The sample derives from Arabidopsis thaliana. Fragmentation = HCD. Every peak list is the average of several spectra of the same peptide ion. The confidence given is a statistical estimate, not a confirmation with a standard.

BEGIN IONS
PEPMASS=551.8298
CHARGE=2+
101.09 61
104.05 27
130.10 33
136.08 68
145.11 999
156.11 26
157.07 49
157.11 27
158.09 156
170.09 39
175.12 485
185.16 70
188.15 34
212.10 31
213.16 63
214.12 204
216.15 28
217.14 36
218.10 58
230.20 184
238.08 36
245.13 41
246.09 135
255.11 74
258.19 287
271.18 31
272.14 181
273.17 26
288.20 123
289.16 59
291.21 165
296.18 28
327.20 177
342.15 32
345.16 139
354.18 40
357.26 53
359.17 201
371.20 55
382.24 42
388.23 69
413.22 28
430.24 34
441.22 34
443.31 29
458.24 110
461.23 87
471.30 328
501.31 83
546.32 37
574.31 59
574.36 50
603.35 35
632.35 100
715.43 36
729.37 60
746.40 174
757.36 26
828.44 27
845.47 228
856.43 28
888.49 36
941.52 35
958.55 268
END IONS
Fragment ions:
m/z 175.12: y1
m/z 289.16: y2
m/z 388.23: y3
m/z 501.31: y4
m/z 632.35: y5
m/z 746.40: y6
m/z 845.47: y7
m/z 258.19: b1
m/z 357.26: b2
m/z 471.30: b3
m/z 715.43: b5
m/z 157.11: y1-H2O
m/z 158.09: y1-NH3
m/z 272.14: y2-NH3
m/z 371.20: y3-NH3
m/z 729.37: y6-NH3
m/z 828.44: y7-NH3
m/z 230.20: a1
m/z 443.31: a3
m/z 327.20: LVN internal
m/z 345.16: VNM internal
m/z 359.17: NML internal
m/z 458.24: VNML internal
m/z 104.05: Imm-M
m/z 145.11: intact tag
Proposed peptides: {"[iTRAQ4plex]-LVNMLVNR": "99%"}
Mods: an iTRAQ 4-plex tag on the N-terminus
Calculated monoisotopic mass: 1101.6450 Da
Intensity explained: 65%
From protein: Small ribosomal subunit protein uS7cz/uS7cy (rps7-A, P61841)
Residues: 22-29